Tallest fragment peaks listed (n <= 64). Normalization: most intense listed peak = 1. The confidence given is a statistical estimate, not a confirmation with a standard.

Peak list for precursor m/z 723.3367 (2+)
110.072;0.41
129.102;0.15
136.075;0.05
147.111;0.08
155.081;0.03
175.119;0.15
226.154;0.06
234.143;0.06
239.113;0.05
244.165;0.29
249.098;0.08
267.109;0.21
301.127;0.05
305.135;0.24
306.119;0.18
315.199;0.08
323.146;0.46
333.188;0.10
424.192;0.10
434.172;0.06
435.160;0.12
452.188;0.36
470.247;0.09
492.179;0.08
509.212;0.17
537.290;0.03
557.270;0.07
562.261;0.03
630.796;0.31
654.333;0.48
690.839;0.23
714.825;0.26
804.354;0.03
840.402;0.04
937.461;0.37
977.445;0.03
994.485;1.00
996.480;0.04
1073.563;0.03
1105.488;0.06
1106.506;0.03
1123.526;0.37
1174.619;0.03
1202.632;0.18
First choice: ANHEGPWPSHGTR
Match confidence: secure, 99%
Modifications: none; Precursor error: -0.5 ppm; Bond coverage: 9 of 12; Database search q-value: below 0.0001; Measured neutral mass: 1444.659 Da
Annotated peaks:
110.072;0.41 = immonium H
129.102;0.15 = ?
136.075;0.05 = ?
147.111;0.08 = ?
155.081;0.03 = internal GP
175.119;0.15 = y1
226.154;0.06 = ?
234.143;0.06 = ?
239.113;0.05 = internal HE-CO
244.165;0.29 = ?
249.098;0.08 = internal HE-H2O
267.109;0.21 = internal HE
301.127;0.05 = ?
305.135;0.24 = b3-H2O
306.119;0.18 = b3-NH3
315.199;0.08 = ?
323.146;0.46 = b3
333.188;0.10 = y3
424.192;0.10 = a4
434.172;0.06 = ?
435.160;0.12 = b4-NH3
452.188;0.36 = b4
470.247;0.09 = y4
492.179;0.08 = b5-NH3
509.212;0.17 = b5
537.290;0.03 = ?
557.270;0.07 = ?
562.261;0.03 = y10++
630.796;0.31 = y11++
654.333;0.48 = y6
690.839;0.23 = ?
714.825;0.26 = prec-NH3++
804.354;0.03 = ?
840.402;0.04 = y7
937.461;0.37 = y8
977.445;0.03 = ?
994.485;1.00 = y9
996.480;0.04 = ?
1073.563;0.03 = ?
1105.488;0.06 = ?
1106.506;0.03 = y10-NH3
1123.526;0.37 = y10
1174.619;0.03 = ?
1202.632;0.18 = ?

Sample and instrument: The sample was prepared from Mus musculus. Conditions of this sample: material: nuclear extract; extract: GFP-trap immunoprecipitate. Digestion was done with trypsin. The fragmentation method was HCD, and the measurements were made on Q Exactive HF-X.